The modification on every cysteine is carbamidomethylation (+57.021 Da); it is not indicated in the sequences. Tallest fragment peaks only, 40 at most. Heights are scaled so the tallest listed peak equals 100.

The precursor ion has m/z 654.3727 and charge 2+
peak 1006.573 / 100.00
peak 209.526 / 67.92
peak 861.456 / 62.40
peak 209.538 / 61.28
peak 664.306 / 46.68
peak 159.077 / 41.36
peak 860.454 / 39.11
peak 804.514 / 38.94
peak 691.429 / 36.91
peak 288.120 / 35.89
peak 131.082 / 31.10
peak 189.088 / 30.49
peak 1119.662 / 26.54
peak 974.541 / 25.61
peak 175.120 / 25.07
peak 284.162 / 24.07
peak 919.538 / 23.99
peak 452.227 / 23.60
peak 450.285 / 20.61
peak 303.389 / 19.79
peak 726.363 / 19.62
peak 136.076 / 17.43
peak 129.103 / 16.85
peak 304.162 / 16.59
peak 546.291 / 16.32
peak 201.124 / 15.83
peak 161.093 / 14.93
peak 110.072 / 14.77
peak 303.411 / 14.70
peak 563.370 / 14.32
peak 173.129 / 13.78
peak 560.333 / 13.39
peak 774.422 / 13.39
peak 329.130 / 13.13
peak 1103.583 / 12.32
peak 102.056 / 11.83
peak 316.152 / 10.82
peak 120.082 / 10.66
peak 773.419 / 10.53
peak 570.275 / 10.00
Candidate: TSISDIQIFRK
Confidence: secure
Formula: C58H98N16O18
Calculated mass: 1306.7245 Da
Explained intensity: 36%
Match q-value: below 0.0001
Source protein: Elongation factor Tu, mitochondrial (mEFTu2, Q7K3V6)
Protein positions: 300-310
Precursor neutral mass: 1306.731 Da
Residues the ladder does not order: T1-S2, F9-K11
Matched peaks: 450.285 = y3 | 563.370 = y4 | 691.429 = y5 | 804.514 = y6 | 919.538 = y7 | 1006.573 = y8 | 1119.662 = y9 | 560.333 = y9 2+ | 189.088 = b2 | 129.103 = y1-H2O | 284.162 = b3-H2O | 161.093 = a2 | 316.152 = ISD internal | 120.082 = F immonium

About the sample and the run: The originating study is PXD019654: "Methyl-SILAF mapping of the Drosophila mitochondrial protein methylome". Species sampled: Drosophila melanogaster. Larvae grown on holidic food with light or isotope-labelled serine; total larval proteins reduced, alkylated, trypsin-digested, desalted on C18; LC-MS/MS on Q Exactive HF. Proteins were cut into peptides with trypsin. The fragments were produced by HCD.